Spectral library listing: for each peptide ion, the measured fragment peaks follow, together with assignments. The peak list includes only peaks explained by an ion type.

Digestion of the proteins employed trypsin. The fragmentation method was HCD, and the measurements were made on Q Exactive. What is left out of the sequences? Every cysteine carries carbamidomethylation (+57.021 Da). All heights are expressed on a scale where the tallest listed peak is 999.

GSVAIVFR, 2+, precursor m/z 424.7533
60.045	23	imm(S)
72.081	999	imm(V)
86.097	278	imm(L/I)
117.066	47	a2
120.081	137	imm(F)
127.050	29	b2-H2O
143.118	55	internal VA-CO
145.061	59	b2
157.133	43	internal AI-CO
158.092	33	y1-NH3
171.113	45	internal VA
175.119	178	y1
185.128	40	internal AI
185.165	19	internal IV-CO
213.160	15	internal IV
216.134	15	a3
219.149	24	internal VF-CO
226.118	240	b3-H2O
244.129	88	b3
247.143	32	internal VF
284.197	24	internal VAI
287.171	16	a4
305.160	77	y2-NH3
315.166	50	b4
322.187	57	y2
404.227	22	y3-NH3
421.255	160	y3
534.339	220	y4
605.376	347	y5
704.442	35	y6
How sure: 0.99